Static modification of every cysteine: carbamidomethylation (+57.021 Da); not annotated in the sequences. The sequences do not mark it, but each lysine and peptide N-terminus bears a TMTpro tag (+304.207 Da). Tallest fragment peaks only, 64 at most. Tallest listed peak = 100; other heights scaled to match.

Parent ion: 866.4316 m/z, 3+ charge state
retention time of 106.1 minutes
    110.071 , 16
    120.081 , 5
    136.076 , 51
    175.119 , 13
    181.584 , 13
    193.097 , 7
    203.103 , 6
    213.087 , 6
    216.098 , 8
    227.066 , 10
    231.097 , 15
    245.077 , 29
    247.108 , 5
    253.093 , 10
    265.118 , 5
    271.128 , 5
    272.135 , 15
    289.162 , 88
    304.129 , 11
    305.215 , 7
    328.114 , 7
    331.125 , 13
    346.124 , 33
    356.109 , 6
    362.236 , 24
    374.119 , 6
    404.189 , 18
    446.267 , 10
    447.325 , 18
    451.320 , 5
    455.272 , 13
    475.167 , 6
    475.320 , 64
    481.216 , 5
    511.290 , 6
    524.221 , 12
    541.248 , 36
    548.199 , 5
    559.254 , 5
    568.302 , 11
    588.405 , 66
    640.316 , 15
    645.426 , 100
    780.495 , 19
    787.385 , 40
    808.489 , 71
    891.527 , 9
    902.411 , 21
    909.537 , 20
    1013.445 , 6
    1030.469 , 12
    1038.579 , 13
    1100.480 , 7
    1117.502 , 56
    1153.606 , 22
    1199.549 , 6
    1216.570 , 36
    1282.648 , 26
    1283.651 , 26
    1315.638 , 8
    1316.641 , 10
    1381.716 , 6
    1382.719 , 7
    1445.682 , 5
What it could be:
- GILGYTEDEVVSQDFVHDNR	high
PTMs: only the fixed ones | Molecular formula: C107[13C]7H174N28[15N]2O39 | Explained intensity: 93% | Backbone bonds with an ion: 19 of 19 | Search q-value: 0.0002 | Protein: Glyceraldehyde-3-phosphate dehydrogenase (PF3D7_1462800, Q8IKK7) | Taxon: Plasmodium falciparum
Fragment assignments:
    110.071 , 16 <immonium H>
    120.081 , 5 <immonium F>
    136.076 , 51 <immonium Y>
    175.119 , 13 <y1>
    181.584 , 13 <?>
    193.097 , 7 <?>
    203.103 , 6 <int(TE-28)>
    213.087 , 6 <int(TE-18)>
    216.098 , 8 <int(SQ)>
    227.066 , 10 <int(ED-18)>
    231.097 , 15 <int(TE)>
    245.077 , 29 <int(ED)>
    247.108 , 5 <int(YT-18)>
    253.093 , 10 <int(HD)>
    265.118 , 5 <int(YT)>
    271.128 , 5 <y4^2>
    272.135 , 15 <y2-17>
    289.162 , 88 <y2>
    304.129 , 11 <?>
    305.215 , 7 <intact tag>
    328.114 , 7 <int(TED-18)>
    331.125 , 13 <int(SQD)>
    346.124 , 33 <int(TED)>
    356.109 , 6 <int(EDE-18)>
    362.236 , 24 <b1>
    374.119 , 6 <int(EDE)>
    404.189 , 18 <y3>
    446.267 , 10 <?>
    447.325 , 18 <a2>
    451.320 , 5 <?>
    455.272 , 13 <?>
    475.167 , 6 <int(TEDE)>
    475.320 , 64 <b2>
    481.216 , 5 <?>
    511.290 , 6 <?>
    524.221 , 12 <y4-17>
    541.248 , 36 <y4>
    548.199 , 5 <?>
    559.254 , 5 <y9^2>
    568.302 , 11 <?>
    588.405 , 66 <b3>
    640.316 , 15 <y5>
    645.426 , 100 <b4>
    780.495 , 19 <a5>
    787.385 , 40 <y6>
    808.489 , 71 <b5>
    891.527 , 9 <b6-18>
    902.411 , 21 <y7>
    909.537 , 20 <b6>
    1013.445 , 6 <y8-17>
    1030.469 , 12 <y8>
    1038.579 , 13 <b7>
    1100.480 , 7 <y9-17>
    1117.502 , 56 <y9>
    1153.606 , 22 <b8>
    1199.549 , 6 <y10-17>
    1216.570 , 36 <y10>
    1282.648 , 26 <b9>
    1283.651 , 26 <b9 M+1>
    1315.638 , 8 <y11>
    1316.641 , 10 <y11 M+1>
    1381.716 , 6 <b10>
    1382.719 , 7 <b10 M+1>
    1445.682 , 5 <?>

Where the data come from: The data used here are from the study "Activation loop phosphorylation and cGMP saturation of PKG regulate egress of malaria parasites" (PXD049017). Source species: Plasmodium falciparum 3D7. Conditions of this sample: strain: 3D7; material: schizonts; treatment: compound 2 for 2 h then washout for 15 min; extract: phosphopeptides (SMOAC TiO2 and Fe-NTA), high pH reversed-phase fraction; tmt mix: PKG-GFP control, pkg T695A and pkg T695E lines (rapamycin treated), 3 biological x 2 technical replicates; fraction: 4. enzyme=trypsin. Spectra were acquired by HCD fragmentation; the instrument was Orbitrap Eclipse.